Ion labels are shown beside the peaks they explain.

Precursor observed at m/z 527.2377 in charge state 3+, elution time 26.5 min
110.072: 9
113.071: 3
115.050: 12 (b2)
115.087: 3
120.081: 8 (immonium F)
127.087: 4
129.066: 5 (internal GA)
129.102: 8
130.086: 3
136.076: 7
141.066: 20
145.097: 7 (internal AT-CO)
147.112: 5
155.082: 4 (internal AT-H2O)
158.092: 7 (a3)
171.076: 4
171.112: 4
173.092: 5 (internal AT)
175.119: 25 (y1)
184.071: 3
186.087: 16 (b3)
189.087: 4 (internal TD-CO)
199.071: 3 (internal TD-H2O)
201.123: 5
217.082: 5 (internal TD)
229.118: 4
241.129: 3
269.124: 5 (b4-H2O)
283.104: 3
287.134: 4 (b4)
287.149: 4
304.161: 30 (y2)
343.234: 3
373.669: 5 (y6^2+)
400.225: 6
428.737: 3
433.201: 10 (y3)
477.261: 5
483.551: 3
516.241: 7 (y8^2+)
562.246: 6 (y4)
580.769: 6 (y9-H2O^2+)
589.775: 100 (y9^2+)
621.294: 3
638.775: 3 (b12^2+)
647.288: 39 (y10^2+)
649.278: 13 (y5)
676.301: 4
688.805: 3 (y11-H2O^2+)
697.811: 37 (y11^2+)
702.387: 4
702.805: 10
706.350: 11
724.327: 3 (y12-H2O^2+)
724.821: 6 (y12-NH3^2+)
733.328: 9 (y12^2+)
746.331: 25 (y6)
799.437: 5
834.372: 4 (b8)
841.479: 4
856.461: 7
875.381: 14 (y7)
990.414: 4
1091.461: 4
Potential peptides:
* GGATDFREPSEEER (99%)
Modifications: none | Chemical formula: C64H98N20O27 | Theoretical neutral mass: 1578.6910 Da | Precursor error: +0.2 ppm | Cleavages seen: 12 of 13 | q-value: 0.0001 | Neutral mass: 1578.691 Da

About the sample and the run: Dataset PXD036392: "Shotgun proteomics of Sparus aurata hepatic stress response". Organism(s): Sparus aurata. Sample details: material: liver; trial: net handling; time: 45 days. Cleaved with trypsin. Spectra from Q Exactive.